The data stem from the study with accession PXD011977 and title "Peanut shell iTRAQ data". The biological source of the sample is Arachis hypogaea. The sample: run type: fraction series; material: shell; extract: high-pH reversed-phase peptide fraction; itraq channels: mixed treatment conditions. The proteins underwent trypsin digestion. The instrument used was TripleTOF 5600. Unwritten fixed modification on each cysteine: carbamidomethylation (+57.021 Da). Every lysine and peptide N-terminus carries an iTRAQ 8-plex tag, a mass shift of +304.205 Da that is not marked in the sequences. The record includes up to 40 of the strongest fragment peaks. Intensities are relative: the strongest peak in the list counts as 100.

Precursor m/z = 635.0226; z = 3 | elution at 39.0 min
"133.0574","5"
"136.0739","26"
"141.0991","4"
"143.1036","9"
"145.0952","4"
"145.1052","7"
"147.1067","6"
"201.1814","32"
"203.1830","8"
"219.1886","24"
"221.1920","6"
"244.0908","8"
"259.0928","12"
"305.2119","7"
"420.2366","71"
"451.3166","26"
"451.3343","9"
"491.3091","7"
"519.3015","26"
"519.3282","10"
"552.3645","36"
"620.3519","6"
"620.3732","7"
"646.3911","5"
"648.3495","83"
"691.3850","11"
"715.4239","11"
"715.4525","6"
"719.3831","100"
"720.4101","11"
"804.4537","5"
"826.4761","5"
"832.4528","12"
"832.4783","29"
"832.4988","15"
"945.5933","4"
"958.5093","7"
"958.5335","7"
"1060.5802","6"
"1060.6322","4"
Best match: DVEALIDQYTK
Estimated confidence: 0.99
Mods: only the fixed ones
Elemental formula: C71[13C]14H139N19[15N]2O27
Theoretical neutral mass: 1902.0560 Da
Precursor mass error: -5.2 ppm
Cleavages seen: 10 of 10
Protein match: Signal peptidase complex subunit 2 (Ahy_B07g087867, A0A444YD49)
Residues: 165-175
Organism: Arachis hypogaea
Order not fixed by the main ion series: none
Fragment assignments: 719.3831 (b4), 648.3495 (b3), 420.2366 (b1), 552.3645 (y2), 832.4783 (b5), 136.0739 (Imm-Y), 451.3166 (y1), 519.3015 (b2), 715.4239 (y3), 691.3850 (a4), 244.0908 (internal DQ), 958.5093 (y5), 305.2119 (intact tag), 491.3091 (a2), 620.3519 (a3), 1060.5802 (b7)